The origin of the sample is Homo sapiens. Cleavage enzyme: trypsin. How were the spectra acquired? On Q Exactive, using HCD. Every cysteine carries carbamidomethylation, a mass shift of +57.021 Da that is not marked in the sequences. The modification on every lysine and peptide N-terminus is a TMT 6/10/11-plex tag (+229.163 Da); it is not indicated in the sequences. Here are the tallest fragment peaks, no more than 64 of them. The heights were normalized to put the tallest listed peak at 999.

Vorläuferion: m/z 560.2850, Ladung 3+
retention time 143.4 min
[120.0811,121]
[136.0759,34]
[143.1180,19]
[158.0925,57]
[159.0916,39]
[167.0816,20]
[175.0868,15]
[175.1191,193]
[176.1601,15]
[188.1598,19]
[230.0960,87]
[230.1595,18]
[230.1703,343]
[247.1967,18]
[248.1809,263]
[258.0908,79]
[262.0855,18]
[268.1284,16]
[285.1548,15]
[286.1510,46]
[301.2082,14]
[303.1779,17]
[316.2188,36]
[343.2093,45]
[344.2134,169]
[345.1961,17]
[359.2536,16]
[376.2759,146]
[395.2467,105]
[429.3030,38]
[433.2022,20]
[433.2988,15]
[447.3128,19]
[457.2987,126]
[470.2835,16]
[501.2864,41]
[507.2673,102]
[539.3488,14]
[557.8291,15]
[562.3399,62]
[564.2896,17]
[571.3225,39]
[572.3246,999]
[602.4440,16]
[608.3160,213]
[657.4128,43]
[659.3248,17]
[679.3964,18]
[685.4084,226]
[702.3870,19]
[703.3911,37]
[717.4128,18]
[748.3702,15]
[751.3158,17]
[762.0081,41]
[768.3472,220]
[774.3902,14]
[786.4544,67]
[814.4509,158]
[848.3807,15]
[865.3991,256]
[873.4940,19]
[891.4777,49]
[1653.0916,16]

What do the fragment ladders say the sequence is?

The precursor ion (m/z 560.2850, charge 3+) has a neutral mass of 1677.833 Da.

y ladder, read from the C-terminal end, beginning with water plus a proton (19.018):
y1 175.1191: +156.1013 = R
y2 303.1779: +128.0588 = Q
y4 507.2673: +204.0894 = a mass that would fit F + G
y5 608.3160: +101.0487 = T
y6 768.3472: +160.0312 = C(+57.02)
y7 865.3991: +97.0519 = P
Beyond the last y ion, up to the whole peptide (MH+): 813.44 = an unresolved gap

Here is the b series, read from the N-terminus and starting from a proton (1.007):
b1 344.2134: +343.2061 = N with the terminal +229.16
b2 457.2987: +113.0853 = L/I
b3 572.3246: +115.0259 = D
b4 685.4084: +113.0838 = L/I
b5 814.4509: +129.0425 = E

These steps get as far as NLDLEPCT<204.0894>QR, leaving the gaps open. Leu and Ile weigh the same, so both are written L.

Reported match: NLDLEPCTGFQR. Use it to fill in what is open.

GF accounts for the 204.0894 gap (calc. 204.090).
Its calculated mass is 1677.835 Da, and the precursor gives 1677.833.

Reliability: 99%
Identified fragments: 120.0811 immonium F; 158.0925 y1-NH3+; 175.1191 y1+; 230.0960 internal PC-CO; 230.1703 intact tag; 258.0908 internal PC; 262.0855 internal CT; 286.1510 y2-NH3+; 303.1779 y2+; 316.2188 a1+; 344.2134 b1+; 429.3030 a2+; 433.2022 y7++; 457.2987 b2+; 507.2673 y4+; 572.3246 b3+; 608.3160 y5+; 657.4128 a4+; 685.4084 b4+; 751.3158 y6-NH3+; 768.3472 y6+; 786.4544 a5+; 814.4509 b5+; 848.3807 y7-NH3+; 865.3991 y7+